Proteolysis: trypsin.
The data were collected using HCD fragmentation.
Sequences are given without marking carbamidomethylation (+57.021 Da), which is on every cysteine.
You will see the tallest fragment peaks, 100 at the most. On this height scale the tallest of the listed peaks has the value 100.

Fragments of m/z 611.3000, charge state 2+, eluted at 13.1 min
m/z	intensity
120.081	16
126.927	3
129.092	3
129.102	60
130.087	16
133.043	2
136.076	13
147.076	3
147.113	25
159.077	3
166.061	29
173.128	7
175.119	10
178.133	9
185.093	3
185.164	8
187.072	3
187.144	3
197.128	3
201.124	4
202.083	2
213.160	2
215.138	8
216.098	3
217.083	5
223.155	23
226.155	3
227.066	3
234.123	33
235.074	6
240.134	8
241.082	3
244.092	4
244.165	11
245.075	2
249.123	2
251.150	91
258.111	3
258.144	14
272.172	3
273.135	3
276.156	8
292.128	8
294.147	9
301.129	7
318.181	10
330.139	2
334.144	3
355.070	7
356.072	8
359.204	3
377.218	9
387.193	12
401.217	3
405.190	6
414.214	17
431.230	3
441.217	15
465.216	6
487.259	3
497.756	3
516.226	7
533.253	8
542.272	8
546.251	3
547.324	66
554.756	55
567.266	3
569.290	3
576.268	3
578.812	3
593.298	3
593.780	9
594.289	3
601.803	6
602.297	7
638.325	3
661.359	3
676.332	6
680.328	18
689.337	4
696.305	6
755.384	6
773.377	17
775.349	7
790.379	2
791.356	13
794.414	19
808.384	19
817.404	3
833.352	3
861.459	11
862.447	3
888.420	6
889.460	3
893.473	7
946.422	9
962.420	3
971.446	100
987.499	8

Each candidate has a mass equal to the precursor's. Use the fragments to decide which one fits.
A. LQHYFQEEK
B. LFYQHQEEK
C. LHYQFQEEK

Pick C, LHYQFQEEK. Matched ions (b and y): 9 for A, 7 for B and 12 for C.

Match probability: 99%
Fragment matches:
147.113,y(1) +K
276.156,y(2) +E
533.253,y(4) +QE
680.328,y(5) +F
808.384,y(6) +Q
971.446,y(7) +Y
554.756,y(8)^2 +H
251.150,b(2) +LH
414.214,b(3) +Y
542.272,b(4) +Q
689.337,b(5) +F
817.404,b(6) +Q
129.102,y(1)-H2O
130.087,y(1)-NH3
258.144,y(2)-H2O
387.193,y(3)-H2O
516.226,y(4)-NH3
790.379,y(6)-H2O
791.356,y(6)-NH3
546.251,y(8)-NH3^2
465.216,b(7)-NH3^2
223.155,a(2)
602.297,prec-H2O^2
258.111,internal-QE
273.135,internal-HY-CO
292.128,internal-YQ
301.129,internal-HY
120.081,imm. F
136.076,imm. Y